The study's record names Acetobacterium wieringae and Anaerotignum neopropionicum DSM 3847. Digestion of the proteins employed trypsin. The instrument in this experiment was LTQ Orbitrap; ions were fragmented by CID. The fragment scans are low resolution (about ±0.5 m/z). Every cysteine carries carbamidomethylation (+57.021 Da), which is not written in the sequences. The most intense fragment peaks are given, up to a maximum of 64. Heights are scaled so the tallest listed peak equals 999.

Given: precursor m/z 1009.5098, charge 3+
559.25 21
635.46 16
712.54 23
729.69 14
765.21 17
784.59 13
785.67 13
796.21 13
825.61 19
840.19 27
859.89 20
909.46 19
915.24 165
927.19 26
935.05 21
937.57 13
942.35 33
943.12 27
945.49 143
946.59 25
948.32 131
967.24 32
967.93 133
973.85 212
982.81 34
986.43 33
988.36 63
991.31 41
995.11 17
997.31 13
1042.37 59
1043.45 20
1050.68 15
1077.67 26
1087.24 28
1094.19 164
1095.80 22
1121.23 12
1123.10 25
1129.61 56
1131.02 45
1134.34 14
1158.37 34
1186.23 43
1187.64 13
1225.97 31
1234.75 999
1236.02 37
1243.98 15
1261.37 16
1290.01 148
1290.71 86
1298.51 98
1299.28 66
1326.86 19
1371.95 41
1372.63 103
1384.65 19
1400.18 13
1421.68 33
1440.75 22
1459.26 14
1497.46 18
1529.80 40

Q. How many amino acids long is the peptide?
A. 27 residues.

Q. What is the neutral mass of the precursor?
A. Result 3025.508 Da; calc: (m/z − 1.00728) × 3.

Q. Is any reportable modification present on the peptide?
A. Yes, modified as follows: oxidation on M4.

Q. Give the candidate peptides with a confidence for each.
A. ALVM(ox)QPLASQEAEIANWDFALEEVAHK, 99%

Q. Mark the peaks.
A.
- y6, 712.54
- y13, 1529.80
- y17 2+, 986.43
- y19 2+ +SQ, 1094.19
- y20 2+ +A, 1129.61
- y21 2+ +L, 1186.23
- y22 2+ +P, 1234.75
- y23 2+ +Q, 1298.51
- y24 3+ +M(ox), 915.24
- y25 2+ +V, 1421.68
- y25 3+, 948.32
- b5, 559.25
- b17 2+, 935.05
- y23-H2O 2+ or y23-NH3 2+, 1290.01
- y24 2+ or b25 2+, 1372.63